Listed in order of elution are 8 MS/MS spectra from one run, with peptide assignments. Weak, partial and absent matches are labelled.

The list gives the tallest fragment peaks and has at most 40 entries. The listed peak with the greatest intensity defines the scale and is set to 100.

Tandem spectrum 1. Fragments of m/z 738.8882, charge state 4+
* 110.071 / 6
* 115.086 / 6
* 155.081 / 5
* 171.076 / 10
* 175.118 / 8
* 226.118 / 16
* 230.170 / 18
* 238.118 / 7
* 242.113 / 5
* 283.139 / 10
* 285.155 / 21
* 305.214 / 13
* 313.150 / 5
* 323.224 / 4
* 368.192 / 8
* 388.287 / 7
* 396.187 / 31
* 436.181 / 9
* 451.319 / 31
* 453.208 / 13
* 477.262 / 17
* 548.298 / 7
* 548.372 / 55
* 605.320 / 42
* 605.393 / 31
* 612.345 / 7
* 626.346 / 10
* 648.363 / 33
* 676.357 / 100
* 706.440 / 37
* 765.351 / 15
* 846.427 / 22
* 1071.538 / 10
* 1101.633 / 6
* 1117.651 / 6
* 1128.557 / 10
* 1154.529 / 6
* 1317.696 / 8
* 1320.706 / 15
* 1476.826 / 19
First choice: [+304.2071]-GDAGAP[+15.9949]GPQGPSGAP[+15.9949]GPQGPTGVTGPK[+304.2071] (very low)
Peak labels:
* 110.071 / 6 "?"
* 115.086 / 6 "?"
* 155.081 / 5 "internal GP"
* 171.076 / 10 "internal P[+15.9949]G"
* 175.118 / 8 "?"
* 226.118 / 16 "internal PQ"
* 230.170 / 18 "?"
* 238.118 / 7 "?"
* 242.113 / 5 "internal GAP[+15.9949]"
* 283.139 / 10 "internal GPQ"
* 285.155 / 21 "?"
* 305.214 / 13 "cleaved tag"
* 313.150 / 5 "internal AGAP[+15.9949]"
* 323.224 / 4 "?"
* 368.192 / 8 "?"
* 388.287 / 7 "?"
* 396.187 / 31 "internal P[+15.9949]GPQ"
* 436.181 / 9 "?"
* 451.319 / 31 "y1+"
* 453.208 / 13 "internal P[+15.9949]GPQG"
* 477.262 / 17 "b2+"
* 548.298 / 7 "b3+"
* 548.372 / 55 "y2+"
* 605.320 / 42 "b4+"
* 605.393 / 31 "y3+"
* 612.345 / 7 "?"
* 626.346 / 10 "?"
* 648.363 / 33 "a5+"
* 676.357 / 100 "b5+"
* 706.440 / 37 "y4+"
* 765.351 / 15 "?"
* 846.427 / 22 "b7+"
* 1071.538 / 10 "b9+"
* 1101.633 / 6 "?"
* 1117.651 / 6 "y9+"
* 1128.557 / 10 "b10+"
* 1154.529 / 6 "?"
* 1317.696 / 8 "?"
* 1320.706 / 15 "?"
* 1476.826 / 19 "?"

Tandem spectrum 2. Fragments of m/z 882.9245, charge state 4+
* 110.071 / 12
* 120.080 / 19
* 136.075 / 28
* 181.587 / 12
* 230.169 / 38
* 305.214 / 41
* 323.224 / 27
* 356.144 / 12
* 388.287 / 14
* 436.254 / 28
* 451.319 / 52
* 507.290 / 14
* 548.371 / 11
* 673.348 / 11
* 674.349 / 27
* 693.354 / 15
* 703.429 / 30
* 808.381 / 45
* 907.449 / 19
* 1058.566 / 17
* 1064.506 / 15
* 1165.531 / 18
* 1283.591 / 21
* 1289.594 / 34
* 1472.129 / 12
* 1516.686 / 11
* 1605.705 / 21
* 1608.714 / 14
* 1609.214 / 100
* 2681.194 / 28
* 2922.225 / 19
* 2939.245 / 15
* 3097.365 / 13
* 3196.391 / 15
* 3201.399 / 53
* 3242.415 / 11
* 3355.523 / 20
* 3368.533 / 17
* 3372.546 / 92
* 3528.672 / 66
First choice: [+304.2071]-MAADDVEEYMIERPEPEFQDLNEK[+304.2071] + a sodium ion in place of a proton (+21.982 Da) (site open) (low)
Peak labels:
* 110.071 / 12 "?"
* 120.080 / 19 "imm. F"
* 136.075 / 28 "imm. Y"
* 181.587 / 12 "?"
* 230.169 / 38 "?"
* 305.214 / 41 "cleaved tag"
* 323.224 / 27 "?"
* 356.144 / 12 "?"
* 388.287 / 14 "?"
* 436.254 / 28 "b1+"
* 451.319 / 52 "y1+"
* 507.290 / 14 "b2+"
* 548.371 / 11 "?"
* 673.348 / 11 "?"
* 674.349 / 27 "?"
* 693.354 / 15 "b4+"
* 703.429 / 30 "?"
* 808.381 / 45 "b5+"
* 907.449 / 19 "b6+"
* 1058.566 / 17 "?"
* 1064.506 / 15 "?"
* 1165.531 / 18 "b8+"
* 1283.591 / 21 "?"
* 1289.594 / 34 "?"
* 1472.129 / 12 "?"
* 1516.686 / 11 "?"
* 1605.705 / 21 "?"
* 1608.714 / 14 "?"
* 1609.214 / 100 "?"
* 2681.194 / 28 "?"
* 2922.225 / 19 "?"
* 2939.245 / 15 "?"
* 3097.365 / 13 "?"
* 3196.391 / 15 "?"
* 3201.399 / 53 "?"
* 3242.415 / 11 "?"
* 3355.523 / 20 "?"
* 3368.533 / 17 "?"
* 3372.546 / 92 "?"
* 3528.672 / 66 "p+"

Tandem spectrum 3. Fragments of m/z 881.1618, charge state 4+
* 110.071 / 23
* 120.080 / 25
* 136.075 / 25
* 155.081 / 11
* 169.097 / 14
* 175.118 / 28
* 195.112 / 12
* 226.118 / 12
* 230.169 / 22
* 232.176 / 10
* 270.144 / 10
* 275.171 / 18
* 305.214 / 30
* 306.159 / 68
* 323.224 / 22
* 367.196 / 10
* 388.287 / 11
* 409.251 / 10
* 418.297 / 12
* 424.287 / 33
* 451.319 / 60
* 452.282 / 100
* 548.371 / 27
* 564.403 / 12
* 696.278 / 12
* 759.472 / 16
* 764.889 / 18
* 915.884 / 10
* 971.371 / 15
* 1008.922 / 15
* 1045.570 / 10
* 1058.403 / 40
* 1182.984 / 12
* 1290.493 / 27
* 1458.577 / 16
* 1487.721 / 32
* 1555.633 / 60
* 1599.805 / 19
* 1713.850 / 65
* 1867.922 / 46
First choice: [+304.2071]-FPPLGGGGGIGYEANPGVPPATMSGSMMGSDMR plus a sodium ion in place of a proton (+21.982 Da), site not determined (low)
Peak labels:
* 110.071 / 23 "?"
* 120.080 / 25 "imm. F"
* 136.075 / 25 "imm. Y"
* 155.081 / 11 "internal PG"
* 169.097 / 14 "internal PA"
* 175.118 / 28 "y1+"
* 195.112 / 12 "internal PP"
* 226.118 / 12 "?"
* 230.169 / 22 "?"
* 232.176 / 10 "?"
* 270.144 / 10 "internal PAT"
* 275.171 / 18 "?"
* 305.214 / 30 "cleaved tag"
* 306.159 / 68 "y2+"
* 323.224 / 22 "?"
* 367.196 / 10 "internal PPAT"
* 388.287 / 11 "?"
* 409.251 / 10 "?"
* 418.297 / 12 "?"
* 424.287 / 33 "a1+"
* 451.319 / 60 "?"
* 452.282 / 100 "b1+"
* 548.371 / 27 "?"
* 564.403 / 12 "?"
* 696.278 / 12 "y6+"
* 759.472 / 16 "b4+"
* 764.889 / 18 "?"
* 915.884 / 10 "?"
* 971.371 / 15 "y9+"
* 1008.922 / 15 "?"
* 1045.570 / 10 "?"
* 1058.403 / 40 "y10+"
* 1182.984 / 12 "y23++"
* 1290.493 / 27 "y12+"
* 1458.577 / 16 "y14+"
* 1487.721 / 32 "?"
* 1555.633 / 60 "y15+"
* 1599.805 / 19 "b14+"
* 1713.850 / 65 "b15+"
* 1867.922 / 46 "b17+"

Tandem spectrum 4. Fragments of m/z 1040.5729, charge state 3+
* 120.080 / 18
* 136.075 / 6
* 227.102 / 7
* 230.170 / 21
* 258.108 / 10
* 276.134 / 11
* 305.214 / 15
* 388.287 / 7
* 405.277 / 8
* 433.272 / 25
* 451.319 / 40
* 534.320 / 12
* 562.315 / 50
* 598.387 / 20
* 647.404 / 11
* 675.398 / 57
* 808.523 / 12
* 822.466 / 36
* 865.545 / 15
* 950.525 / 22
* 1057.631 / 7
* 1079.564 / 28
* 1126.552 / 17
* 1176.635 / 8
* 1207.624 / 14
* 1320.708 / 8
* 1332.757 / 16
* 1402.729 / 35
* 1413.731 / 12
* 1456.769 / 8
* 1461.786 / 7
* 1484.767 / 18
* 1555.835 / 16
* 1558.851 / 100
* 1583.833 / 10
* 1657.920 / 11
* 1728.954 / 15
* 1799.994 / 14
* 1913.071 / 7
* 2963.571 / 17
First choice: no reliable match

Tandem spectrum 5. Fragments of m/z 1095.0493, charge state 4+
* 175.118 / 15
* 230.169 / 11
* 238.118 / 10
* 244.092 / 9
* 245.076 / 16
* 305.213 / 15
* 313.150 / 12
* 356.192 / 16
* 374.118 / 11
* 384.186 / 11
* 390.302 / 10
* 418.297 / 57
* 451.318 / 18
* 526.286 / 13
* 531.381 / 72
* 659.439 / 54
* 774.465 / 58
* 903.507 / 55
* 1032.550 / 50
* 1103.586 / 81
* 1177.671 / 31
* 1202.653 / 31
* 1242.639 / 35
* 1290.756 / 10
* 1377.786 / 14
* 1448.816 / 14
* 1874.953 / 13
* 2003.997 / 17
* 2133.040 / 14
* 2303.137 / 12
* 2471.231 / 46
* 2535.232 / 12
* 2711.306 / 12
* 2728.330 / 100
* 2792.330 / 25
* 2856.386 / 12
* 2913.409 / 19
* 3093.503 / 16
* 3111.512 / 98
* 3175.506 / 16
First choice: [+304.2071]-LIQDEEAVPTGGAP[+15.9949]GSPAGLEEIFGSLDSLREEIEQM[+15.9949]R (very low); alternatively [+304.2071]-LIQDEEAVPTGGAP[+15.9949]GSP[+15.9949]AGLEEIFGSLDSLREEIEQMR (very low)
Localization is not certain.
Peak labels (top candidate):
* 175.118 / 15 "y1+"
* 230.169 / 11 "?"
* 238.118 / 10 "?"
* 244.092 / 9 "internal QD"
* 245.076 / 16 "internal DE"
* 305.213 / 15 "cleaved tag"
* 313.150 / 12 "internal PTGG"
* 356.192 / 16 "?"
* 374.118 / 11 "internal DEE"
* 384.186 / 11 "internal PTGGA"
* 390.302 / 10 "a1+"
* 418.297 / 57 "b1+"
* 451.318 / 18 "?"
* 526.286 / 13 "?"
* 531.381 / 72 "b2+"
* 659.439 / 54 "b3+"
* 774.465 / 58 "b4+"
* 903.507 / 55 "b5+"
* 1032.550 / 50 "b6+"
* 1103.586 / 81 "b7+"
* 1177.671 / 31 "?"
* 1202.653 / 31 "b8+"
* 1242.639 / 35 "y10-CH4SO+"
* 1290.756 / 10 "?"
* 1377.786 / 14 "?"
* 1448.816 / 14 "?"
* 1874.953 / 13 "y16-CH4SO+"
* 2003.997 / 17 "y17-CH4SO+"
* 2133.040 / 14 "y18-CH4SO+"
* 2303.137 / 12 "y20-CH4SO+"
* 2471.231 / 46 "y22-CH4SO+"
* 2535.232 / 12 "y22+"
* 2711.306 / 12 "?"
* 2728.330 / 100 "y25-CH4SO+"
* 2792.330 / 25 "y25+"
* 2856.386 / 12 "y27-CH4SO+"
* 2913.409 / 19 "y28-CH4SO+"
* 3093.503 / 16 "?"
* 3111.512 / 98 "y30-CH4SO+"
* 3175.506 / 16 "y30+"

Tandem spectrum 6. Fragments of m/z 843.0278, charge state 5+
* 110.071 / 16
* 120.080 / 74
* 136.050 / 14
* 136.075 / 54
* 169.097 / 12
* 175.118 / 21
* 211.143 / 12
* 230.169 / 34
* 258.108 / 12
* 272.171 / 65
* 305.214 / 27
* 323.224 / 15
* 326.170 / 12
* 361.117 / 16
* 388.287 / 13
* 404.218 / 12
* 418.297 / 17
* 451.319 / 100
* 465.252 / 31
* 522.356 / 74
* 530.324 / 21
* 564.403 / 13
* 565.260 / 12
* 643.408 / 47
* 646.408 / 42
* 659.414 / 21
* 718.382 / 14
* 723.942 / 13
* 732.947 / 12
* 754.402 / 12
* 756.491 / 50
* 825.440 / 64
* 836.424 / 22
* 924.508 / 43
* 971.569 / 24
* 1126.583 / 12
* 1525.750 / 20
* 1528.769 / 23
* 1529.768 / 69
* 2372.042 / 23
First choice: [+304.2071]-FQSSAVMALQEAC[+57.0215]ESYLVGLFEDTNLC[+57.0215]AIHAK[+304.2071] (low)
Peak labels:
* 110.071 / 16 "imm. H"
* 120.080 / 74 "imm. F"
* 136.050 / 14 "?"
* 136.075 / 54 "imm. Y"
* 169.097 / 12 "?"
* 175.118 / 21 "?"
* 211.143 / 12 "?"
* 230.169 / 34 "?"
* 258.108 / 12 "?"
* 272.171 / 65 "?"
* 305.214 / 27 "cleaved tag"
* 323.224 / 15 "?"
* 326.170 / 12 "?"
* 361.117 / 16 "internal EAC[+57.0215]"
* 388.287 / 13 "?"
* 404.218 / 12 "?"
* 418.297 / 17 "?"
* 451.319 / 100 "y1+"
* 465.252 / 31 "?"
* 522.356 / 74 "y2+"
* 530.324 / 21 "?"
* 564.403 / 13 "?"
* 565.260 / 12 "?"
* 643.408 / 47 "?"
* 646.408 / 42 "?"
* 659.414 / 21 "y3+"
* 718.382 / 14 "?"
* 723.942 / 13 "?"
* 732.947 / 12 "?"
* 754.402 / 12 "b4+"
* 756.491 / 50 "?"
* 825.440 / 64 "b5+"
* 836.424 / 22 "?"
* 924.508 / 43 "b6+"
* 971.569 / 24 "?"
* 1126.583 / 12 "b8+"
* 1525.750 / 20 "?"
* 1528.769 / 23 "?"
* 1529.768 / 69 "?"
* 2372.042 / 23 "?"

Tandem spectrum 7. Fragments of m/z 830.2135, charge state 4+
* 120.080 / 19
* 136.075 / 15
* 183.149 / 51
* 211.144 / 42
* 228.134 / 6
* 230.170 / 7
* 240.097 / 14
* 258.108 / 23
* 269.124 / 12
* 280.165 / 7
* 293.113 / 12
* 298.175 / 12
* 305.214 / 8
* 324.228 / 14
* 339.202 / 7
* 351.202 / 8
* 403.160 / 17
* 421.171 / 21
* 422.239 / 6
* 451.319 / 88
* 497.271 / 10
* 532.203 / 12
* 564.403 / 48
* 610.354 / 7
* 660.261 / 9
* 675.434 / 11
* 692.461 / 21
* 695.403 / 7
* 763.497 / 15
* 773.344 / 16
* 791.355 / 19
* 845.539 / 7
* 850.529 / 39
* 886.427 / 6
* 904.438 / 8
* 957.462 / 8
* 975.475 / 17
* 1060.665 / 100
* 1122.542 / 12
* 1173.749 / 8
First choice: EQYEQILAFVQGTVAEGAPIIPISAQLK[+304.2071] (high)
Monoisotopic mass: 3316.8243 Da
Peak labels:
* 120.080 / 19 "imm. F"
* 136.075 / 15 "imm. Y"
* 183.149 / 51 "internal PI-CO"
* 211.144 / 42 "internal PI"
* 228.134 / 6 "internal VQ"
* 230.170 / 7 "?"
* 240.097 / 14 "b2-H2O+"
* 258.108 / 23 "b2+"
* 269.124 / 12 "?"
* 280.165 / 7 "internal PIS-H2O"
* 293.113 / 12 "internal YE"
* 298.175 / 12 "internal PIS"
* 305.214 / 8 "cleaved tag"
* 324.228 / 14 "internal PII"
* 339.202 / 7 "internal GAPI"
* 351.202 / 8 "?"
* 403.160 / 17 "b3-H2O+"
* 421.171 / 21 "b3+"
* 422.239 / 6 "?"
* 451.319 / 88 "y1+"
* 497.271 / 10 "internal PISAQ"
* 532.203 / 12 "b4-H2O+"
* 564.403 / 48 "y2+"
* 610.354 / 7 "internal PISAQL"
* 660.261 / 9 "b5-H2O+"
* 675.434 / 11 "y3-NH3+"
* 692.461 / 21 "y3+"
* 695.403 / 7 "?"
* 763.497 / 15 "y4+"
* 773.344 / 16 "b6-H2O+"
* 791.355 / 19 "b6+"
* 845.539 / 7 "?"
* 850.529 / 39 "y5+"
* 886.427 / 6 "b7-H2O+"
* 904.438 / 8 "b7+"
* 957.462 / 8 "b8-H2O+"
* 975.475 / 17 "b8+"
* 1060.665 / 100 "y7+"
* 1122.542 / 12 "b9+"
* 1173.749 / 8 "y8+"

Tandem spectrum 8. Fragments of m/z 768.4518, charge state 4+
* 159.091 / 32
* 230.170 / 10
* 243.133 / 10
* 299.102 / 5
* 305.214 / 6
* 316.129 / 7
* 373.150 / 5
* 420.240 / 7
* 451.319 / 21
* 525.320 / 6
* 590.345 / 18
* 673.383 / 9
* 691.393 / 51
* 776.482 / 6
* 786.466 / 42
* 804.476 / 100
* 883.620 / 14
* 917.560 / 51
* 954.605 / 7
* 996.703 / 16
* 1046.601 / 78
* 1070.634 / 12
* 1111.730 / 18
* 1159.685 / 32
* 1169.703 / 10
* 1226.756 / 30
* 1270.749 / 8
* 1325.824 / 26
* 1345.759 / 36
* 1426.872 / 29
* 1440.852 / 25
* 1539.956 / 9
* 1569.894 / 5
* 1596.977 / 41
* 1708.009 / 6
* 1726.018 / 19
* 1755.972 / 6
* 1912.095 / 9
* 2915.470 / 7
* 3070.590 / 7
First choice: [+304.2071]-N[+0.9840]GLTLIELWEGLTVDDIK[+304.2071]K[+304.2071] (very high)
Monoisotopic mass: 3069.7783 Da; Source protein: Succinyl-CoA:3-ketoacid coenzyme A transferase 1, mitochondrial (Oxct1, Q9D0K2); Protein's organism: Mus musculus
Peak labels:
* 159.091 / 32 "imm. W"
* 230.170 / 10 "?"
* 243.133 / 10 "internal IE"
* 299.102 / 5 "?"
* 305.214 / 6 "cleaved tag"
* 316.129 / 7 "internal WE"
* 373.150 / 5 "internal WEG"
* 420.240 / 7 "b1+"
* 451.319 / 21 "y1+"
* 525.320 / 6 "?"
* 590.345 / 18 "b3+"
* 673.383 / 9 "b4-H2O+"
* 691.393 / 51 "b4+"
* 776.482 / 6 "a5+"
* 786.466 / 42 "b5-H2O+"
* 804.476 / 100 "b5+"
* 883.620 / 14 "y2+"
* 917.560 / 51 "b6+"
* 954.605 / 7 "?"
* 996.703 / 16 "y3+"
* 1046.601 / 78 "b7+"
* 1070.634 / 12 "?"
* 1111.730 / 18 "y4+"
* 1159.685 / 32 "b8+"
* 1169.703 / 10 "?"
* 1226.756 / 30 "y5+"
* 1270.749 / 8 "?"
* 1325.824 / 26 "y6+"
* 1345.759 / 36 "b9+"
* 1426.872 / 29 "y7+"
* 1440.852 / 25 "?"
* 1539.956 / 9 "y8+"
* 1569.894 / 5 "?"
* 1596.977 / 41 "y9+"
* 1708.009 / 6 "y10-H2O+"
* 1726.018 / 19 "y10+"
* 1755.972 / 6 "?"
* 1912.095 / 9 "y11+"
* 2915.470 / 7 "?"
* 3070.590 / 7 "?"

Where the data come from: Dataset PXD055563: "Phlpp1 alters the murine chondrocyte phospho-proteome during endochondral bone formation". This sample is of Mus musculus origin. Cell lysis in SDS/TEAB, S-trap trypsin digestion, TMTpro labelling, basic pH fractionation into 12 concatenated fractions; part analysed as total proteome, rest Fe-NTA phosphopeptide enriched; nanoLC C18 120 min gradient, Orbitrap Eclipse DDA. Sample conditions: material: chondrocytes; extract: total protein (unenriched); fraction: 11. The peptides result from digestion with trypsin.